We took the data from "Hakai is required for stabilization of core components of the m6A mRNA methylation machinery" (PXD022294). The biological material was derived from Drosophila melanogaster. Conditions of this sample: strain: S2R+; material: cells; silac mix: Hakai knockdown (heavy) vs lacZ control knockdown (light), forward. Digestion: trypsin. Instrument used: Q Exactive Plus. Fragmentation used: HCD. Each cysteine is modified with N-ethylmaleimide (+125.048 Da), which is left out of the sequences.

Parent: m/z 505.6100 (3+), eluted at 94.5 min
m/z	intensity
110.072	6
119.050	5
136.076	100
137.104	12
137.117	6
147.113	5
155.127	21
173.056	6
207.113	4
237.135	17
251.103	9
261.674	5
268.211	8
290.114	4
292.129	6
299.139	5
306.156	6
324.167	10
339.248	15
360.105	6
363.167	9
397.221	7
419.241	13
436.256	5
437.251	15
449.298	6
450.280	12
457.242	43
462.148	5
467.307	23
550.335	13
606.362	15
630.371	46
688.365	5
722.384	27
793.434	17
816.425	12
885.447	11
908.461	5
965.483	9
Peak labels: 136.076 Y immonium | 630.371 y5 | 722.384 b7 | 467.307 y4 | 155.127 y1 | 793.434 y6 | 237.135 b2 | 437.251 b4 | 339.248 y3 | 550.335 b5 | 419.241 b4-H2O | 450.280 y4-NH3 | 885.447 b8 | 324.167 b3 | 965.483 y8 | 363.167 int(YQA) | 268.211 y2 | 397.221 y6^2 | 292.129 int(YQ) | 137.117 y1-H2O | 449.298 y4-H2O | 306.156 b3-H2O | 110.072 H immonium | 173.056 int(GD) | 908.461 y7
ID: VHSLLGDYYQAIK[+8.0142], very strong
Mods: a heavy SILAC label on K13 | Molecular formula: C64[13C]6H107N15[15N]2O20 | Precursor mass error: +4.0 ppm | Matched intensity: 75% | Bond coverage: 11 of 12 | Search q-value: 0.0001 | Measured neutral mass: 1513.808 Da